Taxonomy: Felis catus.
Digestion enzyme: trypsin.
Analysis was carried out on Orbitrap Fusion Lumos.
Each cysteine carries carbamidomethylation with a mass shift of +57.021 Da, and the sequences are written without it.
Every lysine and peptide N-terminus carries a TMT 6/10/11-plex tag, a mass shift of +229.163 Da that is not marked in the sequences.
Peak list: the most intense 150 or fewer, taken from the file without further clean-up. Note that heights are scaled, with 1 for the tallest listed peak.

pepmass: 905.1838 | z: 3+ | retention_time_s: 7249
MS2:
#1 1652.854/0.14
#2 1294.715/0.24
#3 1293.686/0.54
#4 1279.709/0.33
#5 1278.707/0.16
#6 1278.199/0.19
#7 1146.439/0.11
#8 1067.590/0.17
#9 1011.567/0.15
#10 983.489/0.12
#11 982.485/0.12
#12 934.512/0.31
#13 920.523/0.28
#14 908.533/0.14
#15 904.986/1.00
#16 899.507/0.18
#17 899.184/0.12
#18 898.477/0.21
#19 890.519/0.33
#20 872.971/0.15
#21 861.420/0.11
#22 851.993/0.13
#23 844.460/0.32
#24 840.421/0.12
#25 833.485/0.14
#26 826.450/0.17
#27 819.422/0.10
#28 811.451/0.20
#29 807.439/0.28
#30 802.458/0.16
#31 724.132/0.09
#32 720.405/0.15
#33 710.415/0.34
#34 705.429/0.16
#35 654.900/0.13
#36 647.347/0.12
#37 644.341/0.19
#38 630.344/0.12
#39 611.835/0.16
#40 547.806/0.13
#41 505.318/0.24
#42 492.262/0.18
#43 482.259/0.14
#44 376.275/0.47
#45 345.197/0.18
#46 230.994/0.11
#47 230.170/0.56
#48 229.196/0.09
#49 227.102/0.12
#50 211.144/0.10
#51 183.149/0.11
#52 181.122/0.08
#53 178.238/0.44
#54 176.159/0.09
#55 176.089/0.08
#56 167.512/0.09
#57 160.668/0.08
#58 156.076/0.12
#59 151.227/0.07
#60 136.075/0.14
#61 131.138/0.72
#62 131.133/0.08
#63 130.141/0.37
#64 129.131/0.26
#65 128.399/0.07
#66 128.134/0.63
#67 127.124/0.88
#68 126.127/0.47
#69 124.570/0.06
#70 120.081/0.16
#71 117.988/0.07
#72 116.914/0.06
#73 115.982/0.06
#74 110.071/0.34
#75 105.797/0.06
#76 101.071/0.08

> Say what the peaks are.
| m/z | ion |
|---|---|
| 376.28 | y1 |
| 811.45 | y5 |
| 898.48 | y6 |
| 1011.57 | y7 |
| 1294.72 | y10 |
| 890.52 | y12++ |
| 345.20 | b1 |
| 492.26 | b2 |
| 934.51 | b6 |
| 710.42 | b8++ |
| 802.46 | b10++ |
| 851.99 | b11++ |
| 908.53 | b12++ |
| 899.18 | parent-H2O+++ |
| 899.51 | parent-NH3+++ |
| 101.07 | imm. Q |
| 120.08 | imm. F |
| 136.08 | imm. Y |
| 230.17 | tag ion |
| 126.13 | reporter ion |
| 127.12 | reporter ion |
| 128.13 | reporter ion |
| 129.13 | reporter ion |
| 130.14 | reporter ion |
| 131.13 | reporter ion |
| 131.14 | reporter ion |

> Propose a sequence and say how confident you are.
DFITLDKQPSVLSSGYQK
How sure: 99%

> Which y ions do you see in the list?
y1, y5, y6, y7, y10 and y12.